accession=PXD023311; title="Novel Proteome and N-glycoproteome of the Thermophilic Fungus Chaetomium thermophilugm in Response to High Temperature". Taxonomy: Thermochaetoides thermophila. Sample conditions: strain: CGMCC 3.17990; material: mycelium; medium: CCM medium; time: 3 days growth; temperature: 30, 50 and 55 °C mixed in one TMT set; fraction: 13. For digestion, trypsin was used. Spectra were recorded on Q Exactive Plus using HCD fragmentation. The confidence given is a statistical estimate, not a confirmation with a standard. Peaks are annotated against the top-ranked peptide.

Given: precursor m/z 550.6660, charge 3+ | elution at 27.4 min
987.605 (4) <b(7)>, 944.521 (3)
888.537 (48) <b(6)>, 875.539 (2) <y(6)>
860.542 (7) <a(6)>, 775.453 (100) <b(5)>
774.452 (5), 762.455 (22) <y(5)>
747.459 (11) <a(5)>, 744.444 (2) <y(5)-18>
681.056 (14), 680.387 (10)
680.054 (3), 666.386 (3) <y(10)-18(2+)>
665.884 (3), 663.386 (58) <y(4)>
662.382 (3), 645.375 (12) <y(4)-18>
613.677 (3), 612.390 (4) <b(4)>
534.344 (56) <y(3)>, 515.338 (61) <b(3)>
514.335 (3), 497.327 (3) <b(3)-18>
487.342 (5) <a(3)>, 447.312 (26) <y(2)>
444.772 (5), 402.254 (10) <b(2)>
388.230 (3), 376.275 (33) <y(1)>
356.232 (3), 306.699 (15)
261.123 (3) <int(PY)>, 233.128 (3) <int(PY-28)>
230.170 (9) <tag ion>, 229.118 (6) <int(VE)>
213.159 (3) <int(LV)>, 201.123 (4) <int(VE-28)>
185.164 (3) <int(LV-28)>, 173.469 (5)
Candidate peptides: {"[+229.1629]-ATIPYLVESAK[+229.1629]": "99%"}
Modifications: a TMT 6/10/11-plex tag on the N-terminus and a TMT 6/10/11-plex tag on K11 | Molecular formula: C71[13C]8H130N14[15N]2O21 | Precursor error: -2.7 ppm | Share of listed intensity explained: 87% | Backbone bonds with an ion: 9 of 10 | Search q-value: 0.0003 | Precursor neutral mass: 1648.976 Da | Order not fixed by the main ion series: A1-T2